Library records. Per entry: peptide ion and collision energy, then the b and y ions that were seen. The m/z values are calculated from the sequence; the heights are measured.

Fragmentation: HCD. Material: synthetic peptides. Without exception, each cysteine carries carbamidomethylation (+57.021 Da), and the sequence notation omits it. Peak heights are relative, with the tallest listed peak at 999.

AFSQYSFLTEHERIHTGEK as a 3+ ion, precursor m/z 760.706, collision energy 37
	434.225:999 y4
	219.113:864 b2
	147.113:757 y1
	842.426:590 y14++
	1106.570:524 y9
	1235.613:496 y10
	571.283:488 y5
	923.947:445 b15++
	923.958:445 y15++
	969.511:397 y8
	1031.503:375 y17++
	840.469:349 y7
	668.834:341 y11++
	1336.660:324 y11
	333.177:322 y3

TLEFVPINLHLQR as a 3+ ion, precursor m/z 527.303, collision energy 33
	495.796:999 y8++
	990.584:445 y8
	215.139:298 b2
	780.448:217 y6
	553.320:160 y4
	545.330:138 y9++
	390.727:88 y6++
	416.262:77 y3
	666.405:77 y5
	344.182:71 b3
	447.269:65 y7++
	893.532:58 y7
	303.178:45 y2
	175.119:44 y1
	683.385:18 y11++
	491.250:18 b4
	1089.653:16 y9
	277.164:15 y4++
	618.864:13 y10++
	333.706:8 y5++
	639.366:7 b11++
	590.318:5 b5

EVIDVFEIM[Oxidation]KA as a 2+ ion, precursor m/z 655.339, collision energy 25
	754.380:999 y6
	968.476:795 y8
	229.118:676 b2
	1081.560:609 y9
	853.449:310 y7
	607.312:303 y5
	541.284:229 y9++
	457.229:203 b4
	478.269:187 y4
	365.185:181 y3
	218.150:170 y2
	556.298:140 b5
	342.202:90 b3
	1092.528:45 b9
	832.409:41 b7
	703.366:41 b6
	945.493:26 b8
	427.228:21 y7++
	484.742:18 y8++
	610.815:15 b10++
	377.694:15 y6++
	590.818:13 y10++
	1180.628:11 y10

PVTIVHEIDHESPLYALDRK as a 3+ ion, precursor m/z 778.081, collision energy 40
	298.176:999 b3
	197.128:863 b2
	303.214:619 y2
	975.562:559 y8
	1062.594:482 y9
	765.425:406 y6
	1328.696:304 y11
	602.362:257 y5
	1191.637:244 y10
	411.260:211 b4
	1443.723:182 y12
	147.113:172 y1
	1004.541:166 b9
	911.958:145 y15++
	1556.807:135 y13
	878.509:118 y7
	510.329:97 b5
	531.325:96 y4
	418.241:93 y3
	776.430:87 b7
	843.428:82 y14++
	647.388:76 b6
	571.304:70 b10++
	635.825:64 b11++
	1685.849:63 y14
	961.492:56 y16++
	383.216:56 y6++

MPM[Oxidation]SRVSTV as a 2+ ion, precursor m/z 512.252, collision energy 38
	648.367:999 y6
	446.731:937 y8++
	795.403:765 y7
	892.456:407 y8
	118.086:259 y1
	219.134:248 y2
	561.336:110 y5
	229.101:46 b2
	619.269:43 b5
	805.370:42 b7
	306.166:40 y3
	403.188:30 b7++
	906.417:23 b8
	359.672:12 b6++

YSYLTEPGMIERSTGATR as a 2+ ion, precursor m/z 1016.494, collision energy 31
	638.327:999 y12++
	175.119:182 y1
	414.166:94 b3
	592.305:86 y6
	1275.647:74 y12
	748.406:72 y7
	702.849:51 y13++
	251.103:50 b2
	527.250:26 b4
	757.340:25 b6
	753.372:21 y14++
	891.446:21 y16++
	628.298:16 b5

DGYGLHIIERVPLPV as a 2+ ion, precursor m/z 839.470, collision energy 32
	215.139:999 y2
	922.572:562 y8
	1035.656:457 y9
	732.404:419 b13++
	643.283:326 b6
	1172.715:326 y10
	627.336:298 b11++
	586.861:267 y10++
	675.862:204 b12++
	809.488:202 y7
	1463.801:199 b13
	393.140:188 b4
	756.367:186 b7
	577.801:149 b10++
	781.956:125 y14++
	680.445:121 y6
	1253.664:114 b11
	869.452:75 b8
	425.276:61 y4
	1154.595:60 b10
	1342.821:53 y12
	671.914:48 y12++
	336.119:47 b3
	506.225:46 b5
	998.494:43 b9
	780.930:35 b14++
	753.446:25 y13++
	1285.799:21 y11
	643.403:19 y11++
	524.344:18 y5
	328.223:18 y3

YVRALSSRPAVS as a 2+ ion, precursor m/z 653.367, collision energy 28
	600.846:999 b11++
	467.267:709 b8++
	887.495:274 y9
	373.208:224 y4
	419.240:215 b3
	703.373:164 y7
	551.312:135 b10++
	816.457:104 y8
	522.301:69 y10++
	205.118:60 y2
	616.341:53 y6
	933.526:46 b8
	263.139:41 b2

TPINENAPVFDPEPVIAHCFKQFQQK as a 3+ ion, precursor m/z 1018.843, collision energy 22
	928.977:999 y15++
	1158.086:964 y19++
	740.357:737 b7
	1198.574:305 b11
	555.277:288 b5
	1250.610:221 y9
	1250.626:221 y21++
	669.320:220 b6
	815.930:192 y13++
	312.192:155 b3
	1193.604:153 y20++
	426.235:151 b4
	986.491:135 y16++
	1060.025:123 y17++
	936.479:119 b9
	1372.168:111 y23++
	199.108:108 b2
	1321.647:72 y10
	1083.547:72 b10
	678.357:65 y5
	1113.551:60 y8
	1424.669:59 b13
	661.327:58 y10++
	550.298:50 y4
	1434.731:46 y11
	1315.147:46 y22++
	717.869:39 y11++
	625.809:35 y9++
	275.171:35 y2
	971.489:34 b18++